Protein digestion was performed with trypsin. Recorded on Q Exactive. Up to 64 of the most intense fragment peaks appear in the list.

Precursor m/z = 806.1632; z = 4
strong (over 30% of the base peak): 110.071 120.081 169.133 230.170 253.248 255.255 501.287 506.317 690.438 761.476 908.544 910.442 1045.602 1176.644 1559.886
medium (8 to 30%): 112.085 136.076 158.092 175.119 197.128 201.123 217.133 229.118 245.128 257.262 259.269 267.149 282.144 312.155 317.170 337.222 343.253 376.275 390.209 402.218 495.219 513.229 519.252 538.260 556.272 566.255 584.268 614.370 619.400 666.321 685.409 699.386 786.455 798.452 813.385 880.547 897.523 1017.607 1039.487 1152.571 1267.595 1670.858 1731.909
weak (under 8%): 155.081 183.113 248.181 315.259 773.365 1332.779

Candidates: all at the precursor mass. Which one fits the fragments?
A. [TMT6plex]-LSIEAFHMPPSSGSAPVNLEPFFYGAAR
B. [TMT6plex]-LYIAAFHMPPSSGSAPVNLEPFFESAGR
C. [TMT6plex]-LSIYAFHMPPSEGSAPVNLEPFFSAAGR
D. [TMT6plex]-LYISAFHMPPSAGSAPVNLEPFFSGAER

Option B. The number of matched b and y ions is 3 for A, 16 for B, 2 for C and 10 for D.

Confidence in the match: confident
Fragment assignments: [(110.071, "immonium H"), (120.081, "immonium F"), (136.076, "immonium Y"), (158.092, "y1-NH3"), (169.133, "internal PV-CO"), (175.119, "y1"), (197.128, "internal PV"), (217.133, "internal PF-CO"), (230.170, "tag ion"), (245.128, "internal PF"), (282.144, "internal PPS"), (315.259, "a1"), (343.253, "b1"), (390.209, "y4"), (506.317, "b2"), (513.229, "internal FHMP"), (519.252, "y5"), (619.400, "b3"), (666.321, "y6"), (690.438, "b4"), (761.476, "b5"), (813.385, "y7"), (880.547, "a6"), (908.544, "b6"), (910.442, "y8"), (1017.607, "a7"), (1039.487, "y9"), (1045.602, "b7"), (1152.571, "y10"), (1176.644, "b8"), (1670.858, "b14-H2O")]